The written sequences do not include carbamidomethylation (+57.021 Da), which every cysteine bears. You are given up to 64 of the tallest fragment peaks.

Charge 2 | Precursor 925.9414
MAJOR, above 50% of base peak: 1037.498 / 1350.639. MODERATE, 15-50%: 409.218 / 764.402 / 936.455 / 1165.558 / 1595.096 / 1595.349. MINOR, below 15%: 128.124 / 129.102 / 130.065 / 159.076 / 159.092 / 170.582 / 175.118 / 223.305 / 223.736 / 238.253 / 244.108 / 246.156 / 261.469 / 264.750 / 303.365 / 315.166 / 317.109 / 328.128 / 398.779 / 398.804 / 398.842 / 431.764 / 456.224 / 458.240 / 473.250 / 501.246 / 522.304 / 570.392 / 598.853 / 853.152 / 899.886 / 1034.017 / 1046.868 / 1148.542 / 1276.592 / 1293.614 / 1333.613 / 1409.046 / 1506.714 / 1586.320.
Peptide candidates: {"WGTGVGQQTGDQNLYAR": "99%"}
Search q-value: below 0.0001 | Protein: MFS domain-containing protein (A0A3Q0KP03) | Position in protein: 212-228 | Species: Schistosoma mansoni | Observed mass: 1849.868 Da
Marked peaks: 175.118 [y1+]; 246.156 [y2+]; 409.218 [y3+]; 522.304 [y4+]; 764.402 [y6+]; 936.455 [y8+]; 1037.498 [y9+]; 1165.558 [y10+]; 1293.614 [y11+]; 1350.639 [y12+]; 1506.714 [y14+]; 244.108 [b2+]; 501.246 [b5+]; 1148.542 [y10-NH3+]; 1276.592 [y11-NH3+]; 1333.613 [y12-NH3+]; 473.250 [a5+]; 159.076 [internal GT]; 315.166 [internal GTGV]; 159.092 [imm. W]

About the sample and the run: The origin of the sample is Schistosoma mansoni. Conditions of this sample: material: esophageal fragment of adult worm; time: adult, 45 days after mouse infection. Peptides were produced with trypsin as the protease. The data come from Q Exactive HF.